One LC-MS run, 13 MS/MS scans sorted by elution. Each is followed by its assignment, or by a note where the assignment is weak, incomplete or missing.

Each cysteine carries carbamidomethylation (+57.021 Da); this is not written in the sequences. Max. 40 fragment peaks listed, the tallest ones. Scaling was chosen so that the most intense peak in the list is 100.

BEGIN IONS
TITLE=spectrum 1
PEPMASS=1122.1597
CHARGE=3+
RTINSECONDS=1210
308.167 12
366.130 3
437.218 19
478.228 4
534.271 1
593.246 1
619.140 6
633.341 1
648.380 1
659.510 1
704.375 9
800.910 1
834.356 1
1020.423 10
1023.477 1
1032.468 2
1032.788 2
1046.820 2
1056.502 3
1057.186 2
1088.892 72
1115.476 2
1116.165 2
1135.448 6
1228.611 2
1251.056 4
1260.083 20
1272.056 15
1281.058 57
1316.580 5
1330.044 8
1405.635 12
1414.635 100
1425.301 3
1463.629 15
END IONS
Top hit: VAHEPVAPPEDKESESEAKVDGETAS[+79.9663]DSESR as its M+2 isotope
Est. probability: 0.45
Close rivals: VAHEPVAPPEDKESESEAKVDGET[+79.9663]ASDSESR as its M+2 isotope [0.35]
Annotated peaks for the first candidate: 1414.64 is y27-H3PO4^2 | 1281.06 is y24-H3PO4^2 | 437.22 is b4 | 1463.63 is y27^2 | 308.17 is b3 | 1020.42 is y10-H3PO4 | 704.38 is b7 | 1330.04 is y24^2 | 1135.45 is y11-H3PO4 | 1316.58 is y25-H3PO4^2 | 478.23 is y4 | 1056.50 is b20-H2O^2 | 1115.48 is precursor-H2O^3 | 834.36 is y8-H3PO4 | 534.27 is b5 | 593.25 is y5 | 633.34 is b6

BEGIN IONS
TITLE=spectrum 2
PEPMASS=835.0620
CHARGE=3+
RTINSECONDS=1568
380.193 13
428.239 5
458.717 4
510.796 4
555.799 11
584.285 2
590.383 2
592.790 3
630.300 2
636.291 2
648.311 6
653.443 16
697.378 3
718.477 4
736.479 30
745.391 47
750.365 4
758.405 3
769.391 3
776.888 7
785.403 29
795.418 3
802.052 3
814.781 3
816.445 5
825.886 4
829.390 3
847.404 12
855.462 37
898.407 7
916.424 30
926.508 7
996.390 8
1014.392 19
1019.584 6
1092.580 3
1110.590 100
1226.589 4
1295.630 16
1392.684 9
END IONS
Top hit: S[+79.9663]PPTQHTGQPPGQPSAPSQLSAPR
Est. probability: 0.75
Close rivals: SPPT[+79.9663]QHTGQPPGQPSAPSQLSAPR [0.10]; SPPTQHT[+79.9663]GQPPGQPSAPSQLSAPR [0.05]
Annotated peaks for the first candidate: 1110.59 is y11 | 745.39 is y15^2 | 855.46 is y8 | 916.42 is b9-H3PO4 | 1014.39 is b9 | 1295.63 is b13-H3PO4 | 380.19 is int GQPP | 555.80 is y11^2 | 1392.68 is b14-H3PO4 | 996.39 is b9-H2O | 926.51 is y9 | 648.31 is b13-H3PO4^2 | 428.24 is y8^2 | 458.72 is b9-H3PO4^2 | 1092.58 is y11-H2O | 829.39 is precursor-NH3^3 | 758.41 is y7 | 584.29 is b12-H3PO4^2 | 630.30 is b6-H3PO4

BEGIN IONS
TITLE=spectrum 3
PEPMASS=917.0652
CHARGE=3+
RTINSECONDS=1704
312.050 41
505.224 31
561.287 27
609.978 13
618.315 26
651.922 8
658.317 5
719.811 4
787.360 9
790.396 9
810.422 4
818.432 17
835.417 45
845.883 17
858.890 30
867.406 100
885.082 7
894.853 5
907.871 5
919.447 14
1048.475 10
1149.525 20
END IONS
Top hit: KKPFMLDEEGDT[+79.9663]QTEETQPSETK as its M+1 isotope
Est. probability: 0.40
Close rivals: KKPFMLDEEGDT[+79.9663]Q[+0.9840]TEETQPSETK [0.20]
Annotated peaks for the first candidate: 561.29 is y5 | 1149.53 is y10 | 919.45 is y8 | 1048.48 is y9 | 790.40 is y7

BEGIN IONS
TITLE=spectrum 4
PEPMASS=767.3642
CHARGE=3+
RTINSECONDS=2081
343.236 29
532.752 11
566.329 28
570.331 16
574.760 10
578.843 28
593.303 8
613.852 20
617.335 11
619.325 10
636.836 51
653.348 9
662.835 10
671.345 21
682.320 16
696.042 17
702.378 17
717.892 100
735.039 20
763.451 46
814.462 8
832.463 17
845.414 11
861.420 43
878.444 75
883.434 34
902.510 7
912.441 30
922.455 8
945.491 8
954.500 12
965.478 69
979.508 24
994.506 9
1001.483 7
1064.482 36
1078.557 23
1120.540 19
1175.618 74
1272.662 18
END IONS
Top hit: KS[+79.9663]PSGPVKS[+79.9663]PPLSPVGTT[+79.9663]PVK
Est. probability: 0.55
Close rivals: KSPS[+79.9663]GPVKS[+79.9663]PPLSPVGTT[+79.9663]PVK [0.15]; KS[+79.9663]PSGPVKS[+79.9663]PPLSPVGT[+79.9663]TPVK [0.10]
Annotated peaks for the first candidate: 878.44 is y8 | 1175.62 is y11 | 965.48 is y9 | 636.84 is y12^2 | 763.45 is b8-H3PO4 | 861.42 is b8 | 343.24 is y3 | 566.33 is int PSGPVK | 1078.56 is y10 | 671.35 is y13-H3PO4^2 | 1272.66 is y12 | 682.32 is y6 | 662.84 is b13-H3PO4^2 | 619.33 is b12-H3PO4^2

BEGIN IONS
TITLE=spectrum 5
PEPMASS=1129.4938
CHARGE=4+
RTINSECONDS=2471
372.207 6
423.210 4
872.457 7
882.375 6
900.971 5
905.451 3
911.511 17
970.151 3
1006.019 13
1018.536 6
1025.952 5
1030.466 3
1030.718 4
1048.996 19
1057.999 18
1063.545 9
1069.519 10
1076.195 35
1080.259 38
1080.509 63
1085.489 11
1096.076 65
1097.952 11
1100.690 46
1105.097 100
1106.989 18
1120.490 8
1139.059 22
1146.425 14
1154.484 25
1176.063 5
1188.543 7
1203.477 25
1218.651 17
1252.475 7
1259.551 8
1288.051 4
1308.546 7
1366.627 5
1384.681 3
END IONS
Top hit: KGAAEEEQQDS[+79.9663]GS[+79.9663]EPRGDEDDIPLGPQSNVSLLDQHQHLK as its M+1 isotope
Est. probability: 0.45
Close rivals: KGAAEEEQ[+0.9840]QDS[+79.9663]GS[+79.9663]EPRGDEDDIPLGPQSNVSLLDQHQHLK [0.05]; KGAAEEEQQ[+0.9840]DS[+79.9663]GS[+79.9663]EPRGDEDDIPLGPQSNVSLLDQHQHLK [0.05]
Annotated peaks for the first candidate: 1203.48 is b22-H3PO4^2 | 1218.65 is y10 | 872.46 is y15^2 | 1308.55 is b24-H3PO4^2 | 1018.54 is y8 | 900.97 is y16^2 | 905.45 is y7 | 970.15 is y26^3

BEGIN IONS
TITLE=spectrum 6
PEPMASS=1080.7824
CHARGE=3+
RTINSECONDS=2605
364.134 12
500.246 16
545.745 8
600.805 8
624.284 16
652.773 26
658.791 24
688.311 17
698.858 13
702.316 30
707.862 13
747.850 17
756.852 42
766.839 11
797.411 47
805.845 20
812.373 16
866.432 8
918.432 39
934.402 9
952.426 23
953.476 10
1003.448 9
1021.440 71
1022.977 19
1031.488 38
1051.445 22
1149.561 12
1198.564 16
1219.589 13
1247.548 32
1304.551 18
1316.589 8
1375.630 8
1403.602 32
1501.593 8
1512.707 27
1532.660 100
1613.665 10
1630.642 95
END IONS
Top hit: SLGYHGSSYS[+79.9663]PEGVEPVS[+79.9663]PVSS[+79.9663]PSLTHDK
Est. probability: 0.85
Mass error: +3.6 ppm
Order not fixed by the main ion series: S1-S7, S8-Y9, S10-V14, P16-S18, P19-V20, S21-S22, P23-L25, T26-K29
Annotated peaks: 1532.66 is b15-H3PO4 | 1630.64 is b15 | 1021.44 is b10-H3PO4 | 797.41 is y7 | 756.85 is y14-H3PO4^2 | 1247.55 is y11 | 1403.60 is b14-H3PO4 | 702.32 is b7 | 1512.71 is y14-H3PO4 | 652.77 is b13-H3PO4^2 | 658.79 is y12-H3PO4^2 | 952.43 is b9 | 1051.45 is y9 | 805.85 is y14^2 | 1304.55 is b13-H3PO4 | 624.28 is y11^2 | 500.25 is y4 | 766.84 is b15-H3PO4^2 | 953.48 is y9-H3PO4 | 934.40 is b9-H2O | 866.43 is y8-H3PO4 | 1501.59 is b14 | 1316.59 is y12-H3PO4

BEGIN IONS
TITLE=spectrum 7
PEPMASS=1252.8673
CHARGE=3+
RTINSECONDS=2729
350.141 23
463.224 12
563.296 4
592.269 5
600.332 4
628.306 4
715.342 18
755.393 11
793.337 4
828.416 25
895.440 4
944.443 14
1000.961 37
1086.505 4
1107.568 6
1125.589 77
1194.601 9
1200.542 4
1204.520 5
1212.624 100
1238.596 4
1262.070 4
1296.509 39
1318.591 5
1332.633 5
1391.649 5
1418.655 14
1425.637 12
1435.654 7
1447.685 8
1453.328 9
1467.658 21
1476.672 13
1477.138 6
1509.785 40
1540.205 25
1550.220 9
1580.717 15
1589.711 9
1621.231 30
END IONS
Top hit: DSFIENSSSNCTSGSS[+79.9663]KPNS[+79.9663]PSISPSILSNTEHK as its M+1 isotope
Est. probability: 0.20
Close rivals: DSFIENSSSNCTSGS[+79.9663]SKPNS[+79.9663]PSISPSILSNTEHK as its M+1 isotope [0.15]; DSFIENSSS[+79.9663]NCTSGSSKPNS[+79.9663]PSISPSILSNTEHK as its M+1 isotope [0.15]; DSFIENSS[+79.9663]SNCTSGSSKPNS[+79.9663]PSISPSILSNTEHK as its M+1 isotope [0.15]
Annotated peaks for the first candidate: 1212.62 is y11 | 1125.59 is y10 | 1509.79 is y14 | 828.42 is y7 | 350.14 is b3 | 715.34 is y6 | 944.44 is y17^2 | 1476.67 is y28-H3PO4^2 | 463.22 is b4 | 755.39 is y14^2 | 1194.60 is y11-H2O | 1107.57 is y10-H2O | 592.27 is b5 | 628.31 is y5 | 1086.51 is y20-H3PO4^2 | 563.30 is y10^2 | 793.34 is b7 | 895.44 is y17-H3PO4^2

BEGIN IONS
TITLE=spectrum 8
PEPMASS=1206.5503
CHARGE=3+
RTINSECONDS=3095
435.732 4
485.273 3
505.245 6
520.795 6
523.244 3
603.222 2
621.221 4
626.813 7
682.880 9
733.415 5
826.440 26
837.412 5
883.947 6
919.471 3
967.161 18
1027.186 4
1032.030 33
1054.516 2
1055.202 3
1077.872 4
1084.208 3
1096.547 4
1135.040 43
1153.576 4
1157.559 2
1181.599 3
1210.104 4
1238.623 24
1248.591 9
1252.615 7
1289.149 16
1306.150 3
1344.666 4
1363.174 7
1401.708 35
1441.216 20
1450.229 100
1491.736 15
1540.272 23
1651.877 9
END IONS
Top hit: T[+79.9663]ASTPTPPQT[+79.9663]GGGLEPQAN[+0.9840]GETPQVAVIVRPDDR
Est. probability: 0.85
Mass error: -4.3 ppm
Order not fixed by the main ion series: T1-T10, G13-L14, P16-Q17, G20-E21, P23-V25, V27-R34
Annotated peaks: 1032.03 is y19^2 | 826.44 is y15^2 | 1238.62 is y24^2 | 1540.27 is y30-H3PO4^2 | 1441.22 is y28-H3PO4^2 | 1491.74 is y29-H3PO4^2 | 1651.88 is y15 | 682.88 is y12^2 | 883.95 is y16^2 | 520.80 is y9^2 | 733.42 is y13^2 | 1096.55 is y20^2 | 1210.10 is y23^2 | 621.22 is b6-H2O | 1181.60 is y22^2 | 485.27 is y8^2 | 919.47 is y17^2

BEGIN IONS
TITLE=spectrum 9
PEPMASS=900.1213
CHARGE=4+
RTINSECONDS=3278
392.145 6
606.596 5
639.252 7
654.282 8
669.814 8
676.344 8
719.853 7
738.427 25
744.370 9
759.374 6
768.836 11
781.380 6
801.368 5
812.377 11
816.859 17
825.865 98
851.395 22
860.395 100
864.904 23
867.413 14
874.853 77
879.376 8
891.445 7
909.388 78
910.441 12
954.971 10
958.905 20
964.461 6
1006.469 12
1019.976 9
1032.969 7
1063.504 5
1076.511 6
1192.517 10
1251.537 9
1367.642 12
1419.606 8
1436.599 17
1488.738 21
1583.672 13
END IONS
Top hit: VKAS[+79.9663]PITNDGEDEFVPS[+79.9663]DGLDKDEYTFS[+79.9663]PGK
Est. probability: 0.75
Annotated peaks: 909.39 is y16-H3PO4^2 | 1436.60 is b13 | 1583.67 is b14 | 910.44 is y8-H3PO4 | 1006.47 is b9 | 768.84 is y13^2 | 1192.52 is b11 | 1251.54 is y10 | 654.28 is b12^2 | 879.38 is y7 | 669.81 is b13-H3PO4^2 | 676.34 is b6 | 719.85 is y13-H3PO4^2 | 891.45 is b8 | 639.25 is y16^3 | 392.15 is int DEF | 759.37 is b7-H2O | 781.38 is y7-H3PO4

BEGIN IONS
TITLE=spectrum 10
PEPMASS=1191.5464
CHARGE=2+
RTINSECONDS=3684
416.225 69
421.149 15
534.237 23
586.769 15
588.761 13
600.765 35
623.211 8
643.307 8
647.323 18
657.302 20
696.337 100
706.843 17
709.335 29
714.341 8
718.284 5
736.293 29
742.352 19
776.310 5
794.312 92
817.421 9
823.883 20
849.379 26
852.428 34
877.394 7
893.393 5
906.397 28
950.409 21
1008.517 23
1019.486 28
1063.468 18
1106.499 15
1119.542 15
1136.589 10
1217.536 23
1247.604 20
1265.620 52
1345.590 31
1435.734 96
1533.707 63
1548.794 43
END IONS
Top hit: SDPYCLLGIEQGVGVPGGS[+79.9663]PGSR
Est. probability: 0.98
Mass error: +2.5 ppm
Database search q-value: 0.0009
Order not fixed by the main ion series: S1-C5, E10-Q11, G12-V13, P16-S19, P20-R23
Annotated peaks: 696.34 is y8-H3PO4 | 1435.73 is y16-H3PO4 | 794.31 is y8 | 416.23 is y4 | 1533.71 is y16 | 1265.62 is y14-H3PO4 | 1548.79 is y17-H3PO4 | 852.43 is y10-H3PO4 | 1345.59 is y14-H2O | 736.29 is b6 | 906.40 is b8 | 1019.49 is b9 | 849.38 is b7 | 1217.54 is y13-NH3 | 1008.52 is y12-H3PO4 | 534.24 is int PYCL | 950.41 is y10 | 647.32 is int PYCLL | 1106.50 is y12 | 1136.59 is y13-H3PO4 | 623.21 is b5 | 893.39 is y9 | 718.28 is b6-H2O | 776.31 is y8-H2O

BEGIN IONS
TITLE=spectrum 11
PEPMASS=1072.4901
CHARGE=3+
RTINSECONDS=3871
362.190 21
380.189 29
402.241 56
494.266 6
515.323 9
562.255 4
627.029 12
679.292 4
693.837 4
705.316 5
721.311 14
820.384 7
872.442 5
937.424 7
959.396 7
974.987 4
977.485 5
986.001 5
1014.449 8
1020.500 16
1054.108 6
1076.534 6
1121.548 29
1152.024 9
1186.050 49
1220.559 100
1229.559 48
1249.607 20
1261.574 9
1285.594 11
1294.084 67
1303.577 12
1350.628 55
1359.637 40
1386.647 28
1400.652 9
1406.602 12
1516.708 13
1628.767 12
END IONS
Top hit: NPSVIFSS[+79.9663]CGDLDLLEHQTSLVSSEDGAR as its M+2 isotope
Est. probability: 0.80
Close rivals: NPSVIFS[+79.9663]SCGDLDLLEHQTSLVSSEDGAR as its M+2 isotope [0.10]
Annotated peaks for the first candidate: 1186.05 is y22-H3PO4^2 | 1229.56 is y23-H3PO4^2 | 1359.64 is y25-H3PO4^2 | 1121.55 is y11 | 1249.61 is y12 | 1020.50 is y10 | 721.31 is y7 | 820.38 is y8 | 494.27 is b5-NH3 | 693.84 is y13^2

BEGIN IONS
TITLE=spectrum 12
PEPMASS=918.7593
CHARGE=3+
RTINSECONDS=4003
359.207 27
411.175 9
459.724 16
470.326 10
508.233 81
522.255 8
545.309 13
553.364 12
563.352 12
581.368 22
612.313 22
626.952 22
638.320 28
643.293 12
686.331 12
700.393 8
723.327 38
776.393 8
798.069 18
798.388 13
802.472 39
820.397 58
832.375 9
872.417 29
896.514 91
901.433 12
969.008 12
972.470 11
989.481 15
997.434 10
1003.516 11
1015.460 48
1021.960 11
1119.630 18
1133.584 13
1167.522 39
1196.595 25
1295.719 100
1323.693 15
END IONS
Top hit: TPGVLLPGAGGAAGFGM[+15.9949]TS[+79.9663]PPPPTS[+79.9663]PSR as its M+1 isotope
Est. probability: 0.35
Close rivals: TPGVLLPGAGGAAGFGM[+15.9949]T[+79.9663]SPPPPTS[+79.9663]PSR as its M+1 isotope [0.10]
Annotated peaks for the first candidate: 508.23 is y9^2 | 1015.46 is y9 | 359.21 is y3 | 581.37 is b6 | 1119.63 is b14 | 1323.69 is b16 | 563.35 is b6-H2O | 997.43 is y9-H2O | 411.18 is y7^2

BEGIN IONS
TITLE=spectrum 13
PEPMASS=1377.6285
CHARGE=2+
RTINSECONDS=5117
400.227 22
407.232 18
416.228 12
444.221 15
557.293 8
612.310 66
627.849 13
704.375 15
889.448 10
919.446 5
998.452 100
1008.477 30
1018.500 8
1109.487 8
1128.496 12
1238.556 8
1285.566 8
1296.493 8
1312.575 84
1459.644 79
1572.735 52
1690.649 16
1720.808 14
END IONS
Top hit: QISIS[+79.9663]EPQAFLFGQEPSSDPDGAPR as its M+1 isotope
Est. probability: 0.55
Close rivals: QIS[+79.9663]ISEPQAFLFGQEPSSDPDGAPR as its M+1 isotope [0.30]
Annotated peaks for the first candidate: 998.45 is y10 | 1312.58 is y13 | 1459.64 is y14 | 612.31 is y6 | 1572.74 is y15 | 1008.48 is y19^2 | 400.23 is y4 | 704.38 is int PQAFLF | 444.22 is int PQAF | 1109.49 is y11-H2O

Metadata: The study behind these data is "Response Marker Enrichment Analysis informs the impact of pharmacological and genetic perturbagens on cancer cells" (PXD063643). Derived from Homo sapiens. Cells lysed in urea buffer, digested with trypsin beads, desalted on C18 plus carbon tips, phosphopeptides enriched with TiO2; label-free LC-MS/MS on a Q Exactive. The sample: strain: P31/FUJ; material: acute myeloid leukaemia cell line cells; health: acute myeloid leukaemia; treatment: cytarabine; dose: 2 µM; time: 24 h; extract: phosphopeptide enrichment (TiO2). The peptides come from proteins digested with trypsin. Measurements were performed with Q Exactive as the instrument.